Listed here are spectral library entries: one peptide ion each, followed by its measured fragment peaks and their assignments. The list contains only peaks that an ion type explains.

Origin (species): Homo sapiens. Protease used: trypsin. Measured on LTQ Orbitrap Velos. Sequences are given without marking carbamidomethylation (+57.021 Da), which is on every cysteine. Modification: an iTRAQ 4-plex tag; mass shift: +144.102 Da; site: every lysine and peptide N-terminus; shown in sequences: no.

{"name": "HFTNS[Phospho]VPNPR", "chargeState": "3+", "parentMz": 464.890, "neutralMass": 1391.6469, "peak_mz": [483.267, 272.172, 110.071, 255.145, 242.138, 713.349, 175.119, 282.168, 386.215, 357.178, 145.108, 212.103, 644.328, 512.273, 429.237, 120.081, 530.282, 256.641, 265.646, 651.359, 158.092, 369.191, 112.086], "intensity": [100, 21, 21, 21, 19, 17, 13, 9, 9, 9, 8, 8, 8, 7, 5, 4, 4, 3, 3, 3, 3, 3, 2], "label": ["y4", "y2", "immonium H", "y2-17", "y4^2+", "b5-98", "y1", "b1", "y3", "b5-98^2+", "cleaved tag", "int(PN)", "b4", "b3-18", "b2", "immonium F", "b3", "b3-18^2+", "b3^2+", "y6-98", "y1-17", "y3-17", "immonium R-17"]}
Est. probability: 90%
Runners-up: HFT[Phospho]NSVPNPR (10%)

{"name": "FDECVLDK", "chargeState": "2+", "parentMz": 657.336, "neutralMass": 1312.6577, "peak_mz": [291.214, 145.108, 407.204, 519.325, 536.246, 406.241, 696.276, 292.177, 668.282, 508.252, 264.183, 232.111, 618.392, 405.107, 290.080, 778.423, 260.106, 245.076, 133.043, 795.344, 120.080, 274.187, 272.069, 907.463, 767.345, 389.216], "intensity": [100, 29, 26, 18, 16, 15, 14, 9, 8, 6, 6, 6, 6, 5, 4, 4, 3, 3, 3, 3, 3, 2, 2, 2, 2, 1], "label": ["y1", "cleaved tag", "b2", "y3", "b3", "y2", "b4", "b1", "a4", "a3", "a1", "int(CV-28)", "y4", "int(DEC)", "int(EC)", "y5", "int(CV)", "int(DE)", "immonium C(cam)", "b5", "immonium F", "y1-17", "int(EC-18)", "y6", "a5", "y2-17"]}
Est. probability: 99%